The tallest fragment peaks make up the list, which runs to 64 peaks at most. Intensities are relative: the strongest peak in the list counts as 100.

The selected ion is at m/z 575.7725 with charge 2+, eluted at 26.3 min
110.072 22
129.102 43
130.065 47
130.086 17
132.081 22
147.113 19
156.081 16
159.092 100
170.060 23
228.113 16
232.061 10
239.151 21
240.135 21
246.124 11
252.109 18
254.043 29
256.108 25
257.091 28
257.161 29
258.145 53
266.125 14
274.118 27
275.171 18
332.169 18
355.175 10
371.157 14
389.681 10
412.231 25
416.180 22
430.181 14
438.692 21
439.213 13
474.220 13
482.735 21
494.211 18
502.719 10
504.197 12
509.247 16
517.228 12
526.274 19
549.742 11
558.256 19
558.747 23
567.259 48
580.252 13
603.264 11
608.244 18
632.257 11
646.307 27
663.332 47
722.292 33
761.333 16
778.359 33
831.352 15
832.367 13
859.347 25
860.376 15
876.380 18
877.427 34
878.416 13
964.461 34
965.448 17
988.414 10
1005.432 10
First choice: WSVDHNHQK
Probability correct: 0.99
Next best: none found
Cleavages seen: 8 of 8
Organism: Homo sapiens
Ion assignments:
  159.09 imm(W)
  258.15 y2-NH3+
  567.26 p-NH3++
  663.33 y5+
  129.10 y1-H2O+
  877.43 y7+
  964.46 y8+
  722.29 b6-NH3+
  778.36 y6+
  257.16 y2-H2O+
  274.12 b2+
  646.31 y5-NH3+
  859.35 b7-NH3+
  412.23 y3+
  256.11 b2-H2O+
  110.07 imm(H)
  482.74 y8++
  438.69 b7++
  147.11 y1+
  526.27 y4+
  876.38 b7+
  494.21 b8-NH3++
  252.11 HN internal
  275.17 y2+
  332.17 y5++
  130.09 y1-NH3+
  761.33 y6-NH3+
  509.25 y4-NH3+
  266.13 HQ internal
  430.18 b7-NH3++
  474.22 y8-NH3++
  439.21 y7++
  504.20 DHNH internal
  517.23 HNHQ internal
  246.12 a2+
  502.72 b8++
  389.68 y6++
  355.18 b3-H2O+

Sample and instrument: Sample origin: Homo sapiens. Frag. method: HCD.